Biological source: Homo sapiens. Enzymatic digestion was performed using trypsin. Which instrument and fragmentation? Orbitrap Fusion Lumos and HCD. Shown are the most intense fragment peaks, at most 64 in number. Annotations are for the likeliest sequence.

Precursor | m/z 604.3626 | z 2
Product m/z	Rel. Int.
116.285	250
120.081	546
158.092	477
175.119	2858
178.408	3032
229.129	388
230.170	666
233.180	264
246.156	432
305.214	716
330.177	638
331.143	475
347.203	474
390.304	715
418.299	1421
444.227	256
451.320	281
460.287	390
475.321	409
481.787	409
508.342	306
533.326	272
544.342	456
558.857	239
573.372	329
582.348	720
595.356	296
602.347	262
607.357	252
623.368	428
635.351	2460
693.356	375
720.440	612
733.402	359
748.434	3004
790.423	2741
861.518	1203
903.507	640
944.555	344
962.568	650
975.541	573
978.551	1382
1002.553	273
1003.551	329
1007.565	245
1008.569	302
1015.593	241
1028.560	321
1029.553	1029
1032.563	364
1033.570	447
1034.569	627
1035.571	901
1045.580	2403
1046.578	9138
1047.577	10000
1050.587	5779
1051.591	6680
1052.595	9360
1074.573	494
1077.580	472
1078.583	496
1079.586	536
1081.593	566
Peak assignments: 175.119 is y1 +R, 246.156 is y2 +A, 347.203 is y3 +T, 460.287 is y4 +I, 573.372 is y5 +I, 733.402 is y6 +C[+57.0215], 790.423 is y7 +G, 418.299 is b1 +[+304.2071]-I, 475.321 is b2 +G, 635.351 is b3 +C[+57.0215], 748.434 is b4 +I, 861.518 is b5 +I, 962.568 is b6 +T, 158.092 is y1-NH3, 229.129 is y2-NH3, 330.177 is y3-NH3, 944.555 is b6-H2O, 1015.593 is b7-H2O, 390.304 is a1, 607.357 is a3, 720.440 is a4, 595.356 is precursor-H2O²⁺, 331.143 is int GC[+57.0215]I, 444.227 is int GC[+57.0215]II, 305.214 is cleaved tag
Match: [+304.2071]-IGC[+57.0215]IITAR
Confidence in the match: 99%
Modified residues: a TMTpro tag on the N-terminus and carbamidomethylation on C3; Chemical formula: C46[13C]7H95N13[15N]2O14S; Calculated monoisotopic mass: 1206.7079 Da; Precursor error: +2.3 ppm; Share of listed intensity explained: 26%; Backbone bonds with an ion: 7 of 7; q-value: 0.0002; Source protein: Aminoacyl tRNA synthase complex-interacting multifunctional protein 1 (AIMP1, Q12904); Organism: Homo sapiens; Order not shown by the fragments: none